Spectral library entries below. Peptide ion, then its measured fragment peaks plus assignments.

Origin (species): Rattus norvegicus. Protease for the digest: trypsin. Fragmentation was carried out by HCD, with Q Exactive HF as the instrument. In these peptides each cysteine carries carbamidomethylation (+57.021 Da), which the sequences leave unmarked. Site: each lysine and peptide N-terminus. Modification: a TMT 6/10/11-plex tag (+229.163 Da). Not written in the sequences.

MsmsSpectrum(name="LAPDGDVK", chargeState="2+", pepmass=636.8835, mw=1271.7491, mzs=[1119.619, 1116.648, 1115.616, 1114.586, 1061.556, 1043.593, 964.502, 963.496, 932.510, 930.511, 927.454, 914.493, 859.476, 833.440, 824.403, 815.434, 798.422, 746.406, 728.399, 721.370, 696.336, 647.392, 645.374, 626.375, 608.332, 604.836, 604.342, 592.331, 565.317, 548.328, 546.292, 537.320, 536.308, 521.293, 504.337, 489.361, 475.344, 447.225, 444.264, 433.298, 414.292, 408.218, 399.213, 398.259, 386.298, 376.276, 373.708, 364.702, 363.188, 345.197, 343.255, 323.191, 315.260, 248.182, 230.171, 213.088, 185.093, 176.160, 175.119, 173.150, 136.076, 133.043, 110.072, 102.055], intensities=[80, 232, 341, 165, 67, 89, 72, 69, 90, 287, 65, 85, 510, 190, 82, 225, 306, 145, 59, 342, 178, 322, 885, 214, 100, 130, 196, 91, 104, 246, 278, 135, 218, 98, 58, 67, 458, 61, 58, 520, 624, 114, 146, 70, 120, 644, 71, 71, 135, 91, 533, 312, 191, 118, 1000, 61, 62, 67, 237, 67, 115, 207, 189, 168], assignment=["", "", "", "", "", "", "", "", "", "y7+", "", "", "y6+", "", "", "", "b6+", "", "", "", "", "y4+", "", "b4+", "", "", "", "", "", "", "", "", "", "", "", "", "y2+", "", "", "", "b2+", "", "", "", "a2+", "y1+", "", "", "", "", "b1+", "", "a1+", "", "intact tag", "", "", "", "", "", "", "", "", ""])
Confidence in the match: confident